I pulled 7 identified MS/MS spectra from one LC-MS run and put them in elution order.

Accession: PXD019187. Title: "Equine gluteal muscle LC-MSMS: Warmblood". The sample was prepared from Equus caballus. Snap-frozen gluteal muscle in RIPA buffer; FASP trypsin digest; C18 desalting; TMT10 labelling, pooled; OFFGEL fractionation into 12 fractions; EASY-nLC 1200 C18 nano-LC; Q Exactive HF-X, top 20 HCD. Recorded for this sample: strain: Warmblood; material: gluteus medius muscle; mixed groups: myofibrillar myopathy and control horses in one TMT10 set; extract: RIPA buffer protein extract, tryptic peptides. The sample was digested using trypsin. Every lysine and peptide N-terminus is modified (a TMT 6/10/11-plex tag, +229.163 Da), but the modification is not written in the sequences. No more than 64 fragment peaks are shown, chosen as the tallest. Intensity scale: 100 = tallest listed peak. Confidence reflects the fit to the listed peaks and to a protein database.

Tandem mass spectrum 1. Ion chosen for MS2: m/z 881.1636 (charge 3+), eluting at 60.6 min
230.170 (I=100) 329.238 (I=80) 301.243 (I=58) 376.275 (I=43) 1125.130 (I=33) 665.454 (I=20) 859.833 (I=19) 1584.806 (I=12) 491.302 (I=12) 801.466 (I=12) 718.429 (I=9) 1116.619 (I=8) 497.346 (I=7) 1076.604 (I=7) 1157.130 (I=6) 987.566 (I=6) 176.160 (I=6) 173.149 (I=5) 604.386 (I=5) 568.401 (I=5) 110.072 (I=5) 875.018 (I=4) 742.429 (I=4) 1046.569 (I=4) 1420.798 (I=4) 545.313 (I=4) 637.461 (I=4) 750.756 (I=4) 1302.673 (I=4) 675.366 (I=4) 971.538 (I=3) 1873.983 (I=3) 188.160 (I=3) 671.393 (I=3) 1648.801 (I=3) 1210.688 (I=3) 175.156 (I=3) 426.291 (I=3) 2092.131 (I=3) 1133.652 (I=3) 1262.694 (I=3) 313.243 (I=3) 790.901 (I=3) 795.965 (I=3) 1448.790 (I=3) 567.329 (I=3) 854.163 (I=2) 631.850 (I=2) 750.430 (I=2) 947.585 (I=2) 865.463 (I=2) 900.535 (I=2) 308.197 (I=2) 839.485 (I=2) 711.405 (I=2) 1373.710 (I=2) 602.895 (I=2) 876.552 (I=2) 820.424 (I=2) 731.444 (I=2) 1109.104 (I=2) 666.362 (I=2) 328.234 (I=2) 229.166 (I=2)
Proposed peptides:
1) VPPIKPNAGEESVM[Oxidation]NLDK, confident, 99%
Modifications: oxidation on M14 | Elemental formula: C108[13C]12H200N25[15N]3O35S | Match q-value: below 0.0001 | Neutral mass: 2640.469 Da | Residues the ladder does not order: P3-K5, P6-N7, A8-E10
Matched peaks:
| m/z | ion |
|---|---|
| 230.170 | tag ion |
| 301.243 | a1 |
| 308.197 | int. PPI |
| 329.238 | b1 |
| 376.275 | y1 |
| 426.291 | b2 |
| 491.302 | y2 |
| 497.346 | b5^2 |
| 568.401 | int. PIK |
| 602.895 | b7^2 |
| 604.386 | y3 |
| 665.454 | int. PPIK |
| 718.429 | y4 |
| 731.444 | b10^2 |
| 795.965 | b11^2 |
| 801.466 | y5-CH4SO |
| 839.485 | b12^2 |
| 859.833 | p-CH4SO^3 |
| 865.463 | y5 |
| 876.552 | int. PPIKPN |
| 900.535 | y6-CH4SO |
| 987.566 | y7-CH4SO |
| 1125.130 | y17-CH4SO^2 |
| 1157.130 | y17^2 |
| 1302.673 | y10-CH4SO |
| 1373.710 | y11-CH4SO |
| 1584.806 | y13-CH4SO |
| 1648.801 | y13 |

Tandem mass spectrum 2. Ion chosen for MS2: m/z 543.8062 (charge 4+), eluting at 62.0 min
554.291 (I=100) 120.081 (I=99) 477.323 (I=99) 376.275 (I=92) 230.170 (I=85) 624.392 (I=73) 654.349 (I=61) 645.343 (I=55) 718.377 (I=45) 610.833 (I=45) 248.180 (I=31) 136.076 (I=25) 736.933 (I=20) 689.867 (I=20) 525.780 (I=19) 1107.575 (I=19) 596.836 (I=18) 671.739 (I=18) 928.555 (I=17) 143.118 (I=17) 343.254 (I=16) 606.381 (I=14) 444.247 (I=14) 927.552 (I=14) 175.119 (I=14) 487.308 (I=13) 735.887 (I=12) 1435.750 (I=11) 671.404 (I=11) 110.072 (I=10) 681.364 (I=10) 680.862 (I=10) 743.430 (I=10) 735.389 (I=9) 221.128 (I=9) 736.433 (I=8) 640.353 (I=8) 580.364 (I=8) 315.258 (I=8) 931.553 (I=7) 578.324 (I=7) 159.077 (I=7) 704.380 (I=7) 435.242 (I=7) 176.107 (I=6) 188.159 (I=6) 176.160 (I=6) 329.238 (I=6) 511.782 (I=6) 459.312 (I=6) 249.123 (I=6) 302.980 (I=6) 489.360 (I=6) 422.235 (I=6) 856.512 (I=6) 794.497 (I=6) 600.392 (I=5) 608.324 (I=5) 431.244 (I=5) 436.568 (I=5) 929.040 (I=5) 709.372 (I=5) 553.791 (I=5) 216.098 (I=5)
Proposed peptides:
1) RANNTTYGLSAGIFTK, confident, 99%
Modifications: only the fixed ones | Elemental formula: C91[13C]8H160N24[15N]2O28 | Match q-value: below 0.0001 | Neutral mass: 2171.196 Da | Residues the ladder does not order: R1-T6
Matched peaks:
| m/z | ion |
|---|---|
| 120.081 | Imm-F |
| 136.076 | Imm-Y |
| 159.077 | int. SA |
| 216.098 | int. NT |
| 221.128 | int. FT-CO |
| 230.170 | tag ion |
| 249.123 | int. FT |
| 376.275 | y1 |
| 435.242 | b6-H2O^2 |
| 444.247 | b6^2 |
| 459.312 | y2-H2O |
| 477.323 | y2 |
| 525.780 | b7^2 |
| 554.291 | b8^2 |
| 606.381 | y3-H2O |
| 610.833 | b9^2 |
| 624.392 | y3 |
| 645.343 | b10-H2O^2 |
| 654.349 | b10^2 |
| 680.862 | b11-H2O^2 |
| 681.364 | b11-H2O^2 13C |
| 689.867 | b11^2 |
| 709.372 | b12-H2O^2 |
| 718.377 | b12^2 |
| 794.497 | y5 |
| 1107.575 | b8 |
| 1435.750 | b12 |

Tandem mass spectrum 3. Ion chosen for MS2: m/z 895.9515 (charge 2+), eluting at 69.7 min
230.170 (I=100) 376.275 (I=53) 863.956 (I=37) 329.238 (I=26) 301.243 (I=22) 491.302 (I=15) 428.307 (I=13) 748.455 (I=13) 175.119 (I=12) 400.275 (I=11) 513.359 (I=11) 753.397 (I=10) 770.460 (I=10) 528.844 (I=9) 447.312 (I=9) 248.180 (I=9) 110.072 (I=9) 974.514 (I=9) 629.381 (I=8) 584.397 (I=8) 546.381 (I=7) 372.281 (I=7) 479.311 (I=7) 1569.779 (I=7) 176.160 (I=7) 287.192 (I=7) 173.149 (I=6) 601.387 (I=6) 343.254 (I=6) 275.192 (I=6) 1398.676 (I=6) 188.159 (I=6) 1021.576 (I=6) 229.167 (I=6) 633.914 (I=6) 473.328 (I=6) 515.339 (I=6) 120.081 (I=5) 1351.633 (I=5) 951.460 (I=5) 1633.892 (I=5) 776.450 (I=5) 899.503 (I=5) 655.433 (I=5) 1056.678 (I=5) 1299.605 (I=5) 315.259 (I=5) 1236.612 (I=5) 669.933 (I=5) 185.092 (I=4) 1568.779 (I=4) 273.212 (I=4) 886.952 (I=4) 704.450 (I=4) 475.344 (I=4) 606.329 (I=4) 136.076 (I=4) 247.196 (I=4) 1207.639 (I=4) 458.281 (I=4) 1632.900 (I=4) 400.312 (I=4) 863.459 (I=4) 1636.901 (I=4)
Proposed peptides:
1) VVSNFM[Oxidation]DFDDK, confident, 99%
Modifications: oxidation on M6 | Elemental formula: C74[13C]8H125N15[15N]2O25S | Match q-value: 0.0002 | Neutral mass: 1789.888 Da | Residues the ladder does not order: M6-D7
Matched peaks:
| m/z | ion |
|---|---|
| 120.081 | Imm-F |
| 230.170 | tag ion |
| 301.243 | a1 |
| 329.238 | b1 |
| 376.275 | y1 |
| 400.312 | a2 |
| 428.307 | b2 |
| 491.302 | y2 |
| 515.339 | b3 |
| 601.387 | a4 |
| 606.329 | y3 |
| 629.381 | b4 |
| 748.455 | a5 |
| 753.397 | y4 |
| 776.450 | b5 |
| 863.956 | p-CH4SO^2 |
| 886.952 | p-H2O^2 |
| 951.460 | y6-CH4SO |
| 974.514 | b7-CH4SO |
| 1236.612 | b9-CH4SO |
| 1299.605 | y9-CH4SO |
| 1351.633 | b10-CH4SO |
| 1398.676 | y10-CH4SO |

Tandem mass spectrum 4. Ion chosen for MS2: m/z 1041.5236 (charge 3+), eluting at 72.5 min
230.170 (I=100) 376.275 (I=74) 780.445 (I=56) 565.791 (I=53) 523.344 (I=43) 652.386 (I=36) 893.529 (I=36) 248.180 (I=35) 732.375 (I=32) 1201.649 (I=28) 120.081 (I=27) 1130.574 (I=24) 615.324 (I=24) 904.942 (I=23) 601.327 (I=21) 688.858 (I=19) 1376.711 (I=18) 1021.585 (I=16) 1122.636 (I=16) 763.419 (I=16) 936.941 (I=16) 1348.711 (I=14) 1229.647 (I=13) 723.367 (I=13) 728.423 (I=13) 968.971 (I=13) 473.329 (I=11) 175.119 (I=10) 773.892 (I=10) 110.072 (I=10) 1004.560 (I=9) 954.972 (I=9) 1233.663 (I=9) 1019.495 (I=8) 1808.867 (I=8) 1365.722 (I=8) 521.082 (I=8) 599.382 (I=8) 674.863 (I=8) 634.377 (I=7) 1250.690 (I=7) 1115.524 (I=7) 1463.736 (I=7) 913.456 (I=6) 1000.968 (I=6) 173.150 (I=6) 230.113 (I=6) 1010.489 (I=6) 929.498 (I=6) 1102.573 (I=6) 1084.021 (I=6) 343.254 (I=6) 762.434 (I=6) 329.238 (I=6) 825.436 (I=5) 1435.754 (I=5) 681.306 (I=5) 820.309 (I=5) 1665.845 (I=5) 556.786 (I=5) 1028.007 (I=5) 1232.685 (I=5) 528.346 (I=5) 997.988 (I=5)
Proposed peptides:
1) RAAAEGGSSNVFSM[Oxidation]FDQTQIQEFK, confident, 99%
Modifications: oxidation on M14 | Elemental formula: C130[13C]8H214N34[15N]2O44S | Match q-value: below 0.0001 | Neutral mass: 3121.549 Da | Residues the ladder does not order: R1-A3, G6-S8, S9-N10, M14-F15
Matched peaks:
| m/z | ion |
|---|---|
| 120.081 | Imm-F |
| 230.113 | int. QT |
| 230.170 | tag ion |
| 376.275 | y1 |
| 523.344 | y2 |
| 528.346 | b3 |
| 556.786 | b10-H2O^2 |
| 565.791 | b10^2 |
| 599.382 | b4 |
| 615.324 | b11^2 |
| 634.377 | y3-H2O |
| 652.386 | y3 |
| 688.858 | b12^2 |
| 723.367 | b13-H2O^2 |
| 728.423 | b5 |
| 732.375 | b13^2 |
| 762.434 | y4-H2O |
| 763.419 | y4-NH3 |
| 780.445 | y4 |
| 825.436 | b7-NH3 |
| 893.529 | y5 |
| 929.498 | b8 |
| 936.941 | b16^2 |
| 1000.968 | b17^2 |
| 1004.560 | y6-NH3 |
| 1021.585 | y6 |
| 1102.573 | a10 |
| 1115.524 | b19^2 |
| 1122.636 | y7 |
| 1130.574 | b10 |
| 1201.649 | a11 |
| 1229.647 | b11 |
| 1232.685 | y8-H2O |
| 1233.663 | y8-NH3 |
| 1250.690 | y8 |
| 1348.711 | a12 |
| 1365.722 | y9 |
| 1376.711 | b12 |
| 1435.754 | a13 |
| 1463.736 | b13 |
| 1808.867 | b16-CH4SO |

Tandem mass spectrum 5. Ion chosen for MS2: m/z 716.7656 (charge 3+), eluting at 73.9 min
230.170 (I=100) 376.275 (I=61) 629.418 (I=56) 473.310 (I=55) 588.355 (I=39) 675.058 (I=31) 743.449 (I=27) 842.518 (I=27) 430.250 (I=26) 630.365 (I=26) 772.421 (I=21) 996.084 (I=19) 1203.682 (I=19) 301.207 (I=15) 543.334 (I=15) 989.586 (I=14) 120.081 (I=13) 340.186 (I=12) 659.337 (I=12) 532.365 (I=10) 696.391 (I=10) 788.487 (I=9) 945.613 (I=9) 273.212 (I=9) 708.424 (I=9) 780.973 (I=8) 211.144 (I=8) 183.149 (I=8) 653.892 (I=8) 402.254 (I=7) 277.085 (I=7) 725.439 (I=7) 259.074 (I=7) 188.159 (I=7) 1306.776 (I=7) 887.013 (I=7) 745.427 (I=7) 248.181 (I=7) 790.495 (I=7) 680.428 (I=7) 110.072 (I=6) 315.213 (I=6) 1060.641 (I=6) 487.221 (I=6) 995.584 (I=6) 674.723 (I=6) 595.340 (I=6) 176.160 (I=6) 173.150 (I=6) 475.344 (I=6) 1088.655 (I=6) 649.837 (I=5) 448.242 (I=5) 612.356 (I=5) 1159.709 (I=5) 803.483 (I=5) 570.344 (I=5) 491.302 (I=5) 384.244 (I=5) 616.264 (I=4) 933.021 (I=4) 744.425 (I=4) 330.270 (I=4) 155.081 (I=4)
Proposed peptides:
1) AELSLVFVDKPDK, confident, 99%
Modifications: only the fixed ones | Elemental formula: C91[13C]12H169N18[15N]3O27 | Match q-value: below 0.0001 | Neutral mass: 2147.275 Da | Residues the ladder does not order: none
Matched peaks:
| m/z | ion |
|---|---|
| 120.081 | Imm-F |
| 230.170 | tag ion |
| 273.212 | a1 |
| 301.207 | b1 |
| 376.275 | y1 |
| 402.254 | a2 |
| 430.250 | b2 |
| 473.310 | y4^2 |
| 491.302 | y2 |
| 543.334 | b3 |
| 570.344 | y3-H2O |
| 588.355 | y3 |
| 612.356 | b4-H2O |
| 630.365 | b4 |
| 653.892 | y7^2 |
| 725.439 | b5-H2O |
| 743.449 | b5 |
| 780.973 | b10^2 |
| 803.483 | y10^2 |
| 842.518 | b6 |
| 887.013 | b12^2 |
| 945.613 | y4 |
| 989.586 | b7 |
| 1060.641 | y5 |
| 1088.655 | b8 |
| 1159.709 | y6 |
| 1203.682 | b9 |
| 1306.776 | y7 |

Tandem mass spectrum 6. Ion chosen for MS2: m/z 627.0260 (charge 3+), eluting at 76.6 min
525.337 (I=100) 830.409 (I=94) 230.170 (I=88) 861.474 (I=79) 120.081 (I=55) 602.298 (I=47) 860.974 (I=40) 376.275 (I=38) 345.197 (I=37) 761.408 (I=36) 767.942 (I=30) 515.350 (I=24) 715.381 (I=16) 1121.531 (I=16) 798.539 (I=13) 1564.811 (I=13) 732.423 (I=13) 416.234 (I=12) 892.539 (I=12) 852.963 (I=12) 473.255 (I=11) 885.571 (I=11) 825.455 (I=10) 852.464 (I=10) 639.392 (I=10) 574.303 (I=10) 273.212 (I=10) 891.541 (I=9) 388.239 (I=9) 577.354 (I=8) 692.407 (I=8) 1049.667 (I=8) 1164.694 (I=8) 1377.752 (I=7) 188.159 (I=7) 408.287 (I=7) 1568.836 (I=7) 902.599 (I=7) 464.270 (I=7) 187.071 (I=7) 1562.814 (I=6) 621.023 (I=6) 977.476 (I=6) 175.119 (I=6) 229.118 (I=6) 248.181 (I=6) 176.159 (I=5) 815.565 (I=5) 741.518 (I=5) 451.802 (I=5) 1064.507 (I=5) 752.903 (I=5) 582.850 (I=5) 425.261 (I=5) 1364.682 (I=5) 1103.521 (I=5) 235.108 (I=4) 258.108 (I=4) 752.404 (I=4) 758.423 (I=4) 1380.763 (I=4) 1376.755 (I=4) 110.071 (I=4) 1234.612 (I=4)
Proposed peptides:
1) DAGELDFSGLLRK, confident, 99%
Modifications: only the fixed ones | Elemental formula: C78[13C]8H141N19[15N]2O25 | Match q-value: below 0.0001 | Neutral mass: 1878.056 Da | Residues the ladder does not order: L11-R12
Matched peaks:
| m/z | ion |
|---|---|
| 120.081 | Imm-F |
| 187.071 | int. GE |
| 229.118 | int. LD |
| 230.170 | tag ion |
| 235.108 | int. FS |
| 258.108 | int. AGE |
| 345.197 | b1 |
| 376.275 | y1 |
| 388.239 | a2 |
| 408.287 | y5^2 |
| 416.234 | b2 |
| 451.802 | y6^2 |
| 473.255 | b3 |
| 515.350 | y2-NH3 |
| 525.337 | y7^2 |
| 574.303 | a4 |
| 582.850 | y8^2 |
| 602.298 | b4 |
| 621.023 | p-H2O^3 |
| 639.392 | y9^2 |
| 715.381 | b5 |
| 732.423 | y11^2 |
| 741.518 | y4-NH3 |
| 752.404 | b12^2 |
| 752.903 | b12^2 13C |
| 767.942 | y12^2 |
| 798.539 | y5-NH3 |
| 815.565 | y5 |
| 830.409 | b6 |
| 885.571 | y6-NH3 |
| 902.599 | y6 |
| 977.476 | b7 |
| 1049.667 | y7 |
| 1064.507 | b8 |
| 1103.521 | b9-H2O |
| 1121.531 | b9 |
| 1164.694 | y8 |
| 1234.612 | b10 |

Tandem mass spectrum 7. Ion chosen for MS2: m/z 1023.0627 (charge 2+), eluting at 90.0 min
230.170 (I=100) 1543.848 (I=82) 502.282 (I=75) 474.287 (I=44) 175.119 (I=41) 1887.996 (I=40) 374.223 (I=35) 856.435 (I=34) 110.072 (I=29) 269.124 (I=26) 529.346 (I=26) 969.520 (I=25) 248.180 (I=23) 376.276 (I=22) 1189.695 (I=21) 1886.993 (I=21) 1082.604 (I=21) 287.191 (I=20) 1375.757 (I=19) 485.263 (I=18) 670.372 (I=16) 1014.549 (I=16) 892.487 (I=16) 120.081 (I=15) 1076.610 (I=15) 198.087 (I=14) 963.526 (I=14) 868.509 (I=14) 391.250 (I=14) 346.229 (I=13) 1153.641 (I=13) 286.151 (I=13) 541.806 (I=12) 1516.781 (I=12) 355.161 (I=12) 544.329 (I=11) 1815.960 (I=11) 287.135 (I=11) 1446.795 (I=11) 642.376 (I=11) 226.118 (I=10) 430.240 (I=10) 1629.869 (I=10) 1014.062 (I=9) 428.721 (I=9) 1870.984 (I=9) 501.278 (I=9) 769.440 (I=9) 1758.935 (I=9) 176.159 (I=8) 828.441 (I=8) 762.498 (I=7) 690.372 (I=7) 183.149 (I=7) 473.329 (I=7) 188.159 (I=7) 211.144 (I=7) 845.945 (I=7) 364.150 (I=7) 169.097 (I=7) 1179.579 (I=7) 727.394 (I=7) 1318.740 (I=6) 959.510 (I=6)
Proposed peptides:
1) GSQPAGELLASFELIQR, confident, 99%
Modifications: only the fixed ones | Elemental formula: C88[13C]4H150N23[15N]O28 | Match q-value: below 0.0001 | Neutral mass: 2044.111 Da | Residues the ladder does not order: S11-E13, I15-Q16
Matched peaks:
| m/z | ion |
|---|---|
| 120.081 | Imm-F |
| 169.097 | int. PA |
| 175.119 | y1 |
| 226.118 | int. QP |
| 230.170 | tag ion |
| 286.151 | y2-NH3 |
| 287.191 | b1 |
| 346.229 | a2 |
| 355.161 | int. PAGE |
| 364.150 | int. SFE |
| 374.223 | b2 |
| 474.287 | a3 |
| 502.282 | b3 |
| 529.346 | y4 |
| 642.376 | a5 |
| 670.372 | b5 |
| 727.394 | b6 |
| 828.441 | a7 |
| 856.435 | b7 |
| 892.487 | y7 |
| 963.526 | y8 |
| 969.520 | b8 |
| 1014.062 | p-H2O^2 |
| 1014.549 | p-NH3^2 |
| 1076.610 | y9 |
| 1082.604 | b9 |
| 1153.641 | b10 |
| 1189.695 | y10 |
| 1318.740 | y11 |
| 1375.757 | y12 |
| 1446.795 | y13 |
| 1516.781 | b13 |
| 1543.848 | y14 |
| 1629.869 | b14 |
| 1758.935 | y16 |